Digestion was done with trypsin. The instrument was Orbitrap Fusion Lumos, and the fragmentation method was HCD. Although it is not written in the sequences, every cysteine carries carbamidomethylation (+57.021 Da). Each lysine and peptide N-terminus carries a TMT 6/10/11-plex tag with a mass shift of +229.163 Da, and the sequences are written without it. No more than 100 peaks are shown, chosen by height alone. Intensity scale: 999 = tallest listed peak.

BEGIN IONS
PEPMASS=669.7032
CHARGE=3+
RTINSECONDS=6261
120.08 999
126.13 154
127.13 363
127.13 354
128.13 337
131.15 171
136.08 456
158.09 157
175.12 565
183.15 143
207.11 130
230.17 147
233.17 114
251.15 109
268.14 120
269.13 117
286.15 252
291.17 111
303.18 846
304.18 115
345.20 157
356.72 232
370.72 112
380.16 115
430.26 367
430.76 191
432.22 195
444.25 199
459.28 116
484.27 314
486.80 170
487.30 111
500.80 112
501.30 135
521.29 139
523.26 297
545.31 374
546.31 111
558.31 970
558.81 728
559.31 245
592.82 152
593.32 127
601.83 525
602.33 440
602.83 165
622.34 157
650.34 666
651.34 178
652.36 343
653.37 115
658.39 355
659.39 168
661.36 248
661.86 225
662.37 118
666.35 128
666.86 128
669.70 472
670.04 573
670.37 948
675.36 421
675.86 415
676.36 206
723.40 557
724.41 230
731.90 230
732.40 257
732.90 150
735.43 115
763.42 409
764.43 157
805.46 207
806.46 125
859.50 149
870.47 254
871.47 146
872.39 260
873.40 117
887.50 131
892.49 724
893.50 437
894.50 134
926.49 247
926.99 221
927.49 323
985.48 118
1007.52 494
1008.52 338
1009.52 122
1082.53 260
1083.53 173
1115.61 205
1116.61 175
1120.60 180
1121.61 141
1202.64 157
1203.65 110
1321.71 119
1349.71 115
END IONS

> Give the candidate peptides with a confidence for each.
DRPAAFLDSFLIEQR (99%)

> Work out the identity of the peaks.
- 120.08: immonium F
- 558.31: b8^2
- 670.37: precursor^3 2nd isotope
- 303.18: y2
- 558.81: b8^2 isotope
- 892.49: y7
- 670.04: precursor^3 isotope
- 175.12: y1
- 723.40: b5-NH3
- 601.83: b9^2
- 1007.52: y8
- 669.70: precursor^3
- 602.33: b9^2 isotope
- 893.50: y7 isotope
- 675.36: b10^2
- 675.86: b10^2 isotope
- 545.31: y4
- 127.13: tag reporter
- 658.39: y5
- 127.13: tag reporter
- 652.36: b4-NH3
- 1008.52: y8 isotope
- 128.13: tag reporter
- 484.27: b2-NH3
- 732.40: b11^2 isotope
- 870.47: b6-NH3
- 286.15: y2-NH3
- 559.31: b8^2 2nd isotope
- 731.90: b11^2
- 724.41: b5-NH3 isotope
- 805.46: y6
- 676.36: b10^2 2nd isotope
- 1115.61: b8
- 444.25: b6^2
- 432.22: y3
- 1120.60: y9
- 1116.61: b8 isotope
- 131.15: tag reporter
- 659.39: y5 isotope
- 602.83: b9^2 2nd isotope
- 158.09: y1-NH3
- 345.20: b1
- 1202.64: b9
- 126.13: tag reporter
- 592.82: b9-H2O^2
- 732.90: b11^2 2nd isotope
- 859.50: a6
- 230.17: intact tag
- 871.47: b6-NH3 isotope
- 1121.61: y9 isotope
- 501.30: b2
- 894.50: y7 2nd isotope
- 887.50: b6
- 666.86: b10-H2O^2 isotope
- 666.35: b10-H2O^2
- 593.32: b9-H2O^2 isotope
- 806.46: y6 isotope
- 1009.52: y8 2nd isotope
- 1321.71: a10
- 1349.71: b10
- 653.37: b4-NH3 isotope
- 304.18: y2 isotope
- 500.80: b7^2
- 370.72: b5^2
- 546.31: y4 isotope
- 291.17: b3-NH3^2
- 1203.65: b9 isotope
- 251.15: b2^2
Probably co-isolated: AGYELYPLSFDYGQR/3 at m/z 670.01, with b3 521.29, y4 523.26, b4 650.34, b5 763.42, y7 872.39, b6 926.49, y8 985.48, y9 1082.53